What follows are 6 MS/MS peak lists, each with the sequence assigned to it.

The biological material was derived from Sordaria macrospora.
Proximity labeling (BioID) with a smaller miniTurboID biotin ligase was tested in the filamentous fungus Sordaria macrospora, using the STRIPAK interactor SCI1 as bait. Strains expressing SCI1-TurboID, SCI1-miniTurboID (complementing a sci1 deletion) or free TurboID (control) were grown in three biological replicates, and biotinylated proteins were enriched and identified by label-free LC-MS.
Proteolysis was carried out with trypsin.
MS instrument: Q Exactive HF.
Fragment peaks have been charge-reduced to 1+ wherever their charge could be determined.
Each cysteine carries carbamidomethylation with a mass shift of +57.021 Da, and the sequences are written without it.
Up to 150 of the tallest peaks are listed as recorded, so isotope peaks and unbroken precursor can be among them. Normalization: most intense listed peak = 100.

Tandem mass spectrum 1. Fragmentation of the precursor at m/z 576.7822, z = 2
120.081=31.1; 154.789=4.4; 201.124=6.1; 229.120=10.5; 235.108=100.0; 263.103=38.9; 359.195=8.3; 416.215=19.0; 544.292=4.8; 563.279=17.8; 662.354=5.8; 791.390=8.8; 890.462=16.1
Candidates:
1. DFVEVFGPDK - 0.99
Calculated mass: 1151.5499 Da | Precursor neutral mass: 1151.550 Da
Identified fragments:
235.11 a2
263.10 b2
120.08 immonium F
416.22 y4
563.28 y5
890.46 y8
229.12 internal VE
791.39 y7
359.20 y3
201.12 internal VE-CO
662.35 y6

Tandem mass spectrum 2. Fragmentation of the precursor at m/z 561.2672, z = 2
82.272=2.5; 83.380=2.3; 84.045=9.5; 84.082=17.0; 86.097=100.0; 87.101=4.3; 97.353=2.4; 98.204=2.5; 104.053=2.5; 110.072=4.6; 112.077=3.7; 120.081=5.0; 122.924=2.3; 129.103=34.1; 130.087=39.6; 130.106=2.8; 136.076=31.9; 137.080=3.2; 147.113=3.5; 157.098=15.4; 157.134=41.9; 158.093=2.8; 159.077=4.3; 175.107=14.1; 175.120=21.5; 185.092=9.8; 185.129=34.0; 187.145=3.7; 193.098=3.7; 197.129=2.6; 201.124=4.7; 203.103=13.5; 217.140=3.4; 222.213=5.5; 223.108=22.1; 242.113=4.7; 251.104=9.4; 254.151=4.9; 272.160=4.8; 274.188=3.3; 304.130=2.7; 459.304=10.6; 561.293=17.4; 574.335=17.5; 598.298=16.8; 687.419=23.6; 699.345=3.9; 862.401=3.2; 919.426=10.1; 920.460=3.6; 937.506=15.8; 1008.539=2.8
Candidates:
1. TTGYTPYYR - 0.99
Calculated mass: 1120.5189 Da | Precursor neutral mass: 1120.520 Da
Identified fragments:
136.08 immonium Y
175.12 y1
598.30 y4
175.11 a2
203.10 b2
919.43 y7
185.09 b2-H2O
242.11 b3-H2O
699.35 y5
137.08 immonium Y+i
862.40 y6
158.09 y1-NH3

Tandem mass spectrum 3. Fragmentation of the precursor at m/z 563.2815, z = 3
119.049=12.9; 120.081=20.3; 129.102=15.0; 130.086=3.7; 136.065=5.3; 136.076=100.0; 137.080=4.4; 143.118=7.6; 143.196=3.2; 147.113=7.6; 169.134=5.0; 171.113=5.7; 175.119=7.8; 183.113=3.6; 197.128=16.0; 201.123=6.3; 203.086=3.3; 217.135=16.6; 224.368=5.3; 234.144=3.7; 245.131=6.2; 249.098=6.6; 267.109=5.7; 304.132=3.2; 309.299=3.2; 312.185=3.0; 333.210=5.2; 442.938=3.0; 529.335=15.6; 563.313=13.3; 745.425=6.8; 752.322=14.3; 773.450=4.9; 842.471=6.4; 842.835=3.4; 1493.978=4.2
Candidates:
1. EHLENEYPFPVVSK - 0.99
Calculated mass: 1686.8253 Da | Precursor neutral mass: 1686.823 Da
Identified fragments:
136.08 immonium Y
120.08 immonium F
217.14 internal PF-CO
197.13 internal PV
529.34 y5
129.10 y1-H2O
752.32 b6
147.11 y1
249.10 b2-H2O
245.13 internal PF
267.11 b2
333.21 y3
169.13 internal PV-CO
773.45 y7
137.08 immonium Y+i
130.09 y1-NH3
234.14 y2

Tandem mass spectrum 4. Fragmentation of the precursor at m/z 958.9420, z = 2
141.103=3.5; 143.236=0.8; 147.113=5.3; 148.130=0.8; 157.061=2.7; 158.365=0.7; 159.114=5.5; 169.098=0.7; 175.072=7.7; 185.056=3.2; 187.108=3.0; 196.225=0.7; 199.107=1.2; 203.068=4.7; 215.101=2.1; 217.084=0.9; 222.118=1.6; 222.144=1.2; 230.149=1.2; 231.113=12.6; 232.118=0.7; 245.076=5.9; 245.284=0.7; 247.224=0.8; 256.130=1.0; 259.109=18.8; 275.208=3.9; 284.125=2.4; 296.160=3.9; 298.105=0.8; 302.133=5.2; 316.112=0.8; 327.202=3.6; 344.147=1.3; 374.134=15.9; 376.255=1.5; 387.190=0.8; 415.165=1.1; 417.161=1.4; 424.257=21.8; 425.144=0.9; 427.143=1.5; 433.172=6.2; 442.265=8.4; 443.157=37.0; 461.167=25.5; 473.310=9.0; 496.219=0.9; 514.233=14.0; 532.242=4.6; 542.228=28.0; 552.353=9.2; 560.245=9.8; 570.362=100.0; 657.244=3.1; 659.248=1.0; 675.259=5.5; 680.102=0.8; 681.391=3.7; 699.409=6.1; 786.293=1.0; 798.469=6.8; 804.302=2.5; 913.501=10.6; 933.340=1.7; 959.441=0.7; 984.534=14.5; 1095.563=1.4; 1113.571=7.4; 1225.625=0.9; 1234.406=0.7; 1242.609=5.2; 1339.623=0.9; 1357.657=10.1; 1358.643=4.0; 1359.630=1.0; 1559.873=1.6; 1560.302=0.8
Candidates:
1. [Gln->pyro-Glu]-QFDSVDEEADVEPPTKK - 0.99
Calculated mass: 1915.8687 Da | Precursor neutral mass: 1915.869 Da
Identified fragments:
570.36 y5
443.16 b4-H2O
542.23 b5-H2O
461.17 b4
424.26 internal PPTK
259.11 b2
374.13 b3
984.53 y9
231.11 a2
913.50 y8
1357.66 y12
560.25 b5
552.35 y5-H2O
473.31 y4
175.07 internal DS-CO
1113.57 y10
798.47 y7
433.17 a4
699.41 y6
245.08 internal DE
159.11 internal SV-CO
675.26 b6
147.11 y1
1242.61 y11
302.13 internal DSV
203.07 internal DS
532.24 a5
275.21 y2
296.16 internal PPT
681.39 y6-H2O
327.20 internal PTK
185.06 internal DS-H2O
657.24 b6-H2O
187.11 internal SV
804.30 b7
284.13 internal DSV-H2O
215.10 internal VD
933.34 b8
376.26 y3
1095.56 y10-H2O
417.16 internal DSVD
344.15 internal VDE
230.15 internal TK
199.11 internal PT
786.29 b7-H2O
217.08 internal DE-CO
1339.62 y12-H2O
298.11 internal EAD-H2O
316.11 internal EAD
169.10 internal SV-H2O
232.12 a2+i

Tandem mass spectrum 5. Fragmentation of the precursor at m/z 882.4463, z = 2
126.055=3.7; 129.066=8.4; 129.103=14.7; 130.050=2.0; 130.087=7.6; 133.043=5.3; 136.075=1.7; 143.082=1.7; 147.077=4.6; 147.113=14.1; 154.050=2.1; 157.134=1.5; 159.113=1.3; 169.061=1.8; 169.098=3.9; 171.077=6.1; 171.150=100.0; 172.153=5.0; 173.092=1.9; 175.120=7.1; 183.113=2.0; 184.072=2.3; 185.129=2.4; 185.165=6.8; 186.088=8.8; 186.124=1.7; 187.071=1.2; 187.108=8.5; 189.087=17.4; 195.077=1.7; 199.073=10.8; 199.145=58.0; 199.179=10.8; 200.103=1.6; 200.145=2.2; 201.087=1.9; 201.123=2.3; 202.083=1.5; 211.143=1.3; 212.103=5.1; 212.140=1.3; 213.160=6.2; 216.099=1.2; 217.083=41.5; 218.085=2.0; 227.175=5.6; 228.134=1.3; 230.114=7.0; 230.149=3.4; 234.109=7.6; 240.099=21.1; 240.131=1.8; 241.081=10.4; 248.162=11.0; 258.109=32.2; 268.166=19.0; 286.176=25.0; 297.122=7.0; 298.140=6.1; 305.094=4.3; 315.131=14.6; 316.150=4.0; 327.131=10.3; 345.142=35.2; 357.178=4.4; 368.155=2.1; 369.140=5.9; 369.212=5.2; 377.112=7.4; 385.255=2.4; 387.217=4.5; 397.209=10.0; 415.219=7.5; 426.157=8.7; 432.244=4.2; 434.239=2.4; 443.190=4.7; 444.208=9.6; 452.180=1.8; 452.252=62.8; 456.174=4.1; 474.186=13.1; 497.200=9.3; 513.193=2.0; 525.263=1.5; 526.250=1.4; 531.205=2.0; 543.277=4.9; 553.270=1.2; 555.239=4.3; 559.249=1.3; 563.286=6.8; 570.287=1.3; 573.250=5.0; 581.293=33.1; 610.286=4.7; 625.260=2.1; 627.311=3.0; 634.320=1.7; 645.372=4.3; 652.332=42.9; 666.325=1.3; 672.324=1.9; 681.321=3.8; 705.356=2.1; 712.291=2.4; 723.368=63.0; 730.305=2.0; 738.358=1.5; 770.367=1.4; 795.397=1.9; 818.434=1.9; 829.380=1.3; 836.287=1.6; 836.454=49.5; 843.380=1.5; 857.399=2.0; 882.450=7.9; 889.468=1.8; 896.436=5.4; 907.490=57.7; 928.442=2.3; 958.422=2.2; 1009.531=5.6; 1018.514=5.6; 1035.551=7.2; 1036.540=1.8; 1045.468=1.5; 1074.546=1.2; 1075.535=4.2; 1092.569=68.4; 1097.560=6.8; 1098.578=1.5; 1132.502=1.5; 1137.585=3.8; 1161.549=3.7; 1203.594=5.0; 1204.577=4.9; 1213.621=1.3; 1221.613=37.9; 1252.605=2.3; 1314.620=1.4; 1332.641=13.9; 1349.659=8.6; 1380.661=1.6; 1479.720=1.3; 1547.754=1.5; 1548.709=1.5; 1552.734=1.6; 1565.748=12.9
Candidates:
1. VVSEQEGQALAAEFGTK - 0.99
Calculated mass: 1762.8737 Da | Precursor neutral mass: 1762.878 Da
Identified fragments:
171.15 a2
1092.57 y11
723.37 y7
452.25 y4
199.15 b2
907.49 y9
836.45 y8
652.33 y6
217.08 internal SE
1221.61 y12
345.14 internal SEQ
581.29 y5
258.11 internal EQ
286.18 b3
240.10 internal EQ-H2O
268.17 b3-H2O
189.09 internal SE-CO
129.10 y1-H2O
315.13 internal QEG
147.11 y1
1332.64 y13-NH3
474.19 internal SEQE
1565.75 y15
248.16 y2
199.07 internal SE-H2O
327.13 internal SEQ-H2O
397.21 b4-H2O
444.21 internal VSEQ
186.09 internal GQ
1349.66 y13
187.11 internal VS
882.45 prec(2+)
130.09 y1-NH3
415.22 b4
1035.55 y10
297.12 internal QEG-H2O
230.11 internal EQ-CO
563.29 y5-H2O
298.14 internal VSE-H2O
1018.51 y10-NH3
172.15 a2+i
1203.59 y12-H2O
1204.58 y12-NH3
543.28 b5
443.19 internal QEGQ
1075.54 y11-NH3
316.15 internal VSE
169.10 internal VS-H2O
230.15 y2-H2O
185.13 internal AL
434.24 y4-H2O
928.44 b9
705.36 y7-H2O
857.40 b8
218.09 internal SE+i
818.43 y8-H2O
672.32 b6
173.09 internal AE-CO
201.09 internal AE
169.06 internal EG-H2O
634.32 y6-H2O
143.08 internal AA
200.10 internal QA
1547.75 y15-H2O
1548.71 y15-NH3
157.13 internal AL-CO
525.26 b5-H2O
526.25 b5-NH3
159.11 internal VS-CO
187.07 internal EG

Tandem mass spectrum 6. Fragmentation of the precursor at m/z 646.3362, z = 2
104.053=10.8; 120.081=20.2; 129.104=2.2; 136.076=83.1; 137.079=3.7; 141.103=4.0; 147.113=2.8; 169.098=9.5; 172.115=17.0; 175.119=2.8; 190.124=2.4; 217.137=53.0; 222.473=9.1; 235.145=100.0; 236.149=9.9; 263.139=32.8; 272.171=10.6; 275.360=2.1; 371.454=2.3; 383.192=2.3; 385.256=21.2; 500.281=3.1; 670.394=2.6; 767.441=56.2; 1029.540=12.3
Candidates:
1. YVFDPAVDIPR - 0.99
Calculated mass: 1290.6608 Da | Precursor neutral mass: 1290.658 Da
Identified fragments:
235.15 a2
136.08 immonium Y
767.44 y7
263.14 b2
385.26 y3
120.08 immonium F
1029.54 y9
272.17 y2
236.15 a2+i
169.10 internal PA
141.10 internal PA-CO
137.08 immonium Y+i
500.28 y4
175.12 y1
670.39 y6
383.19 internal DPAV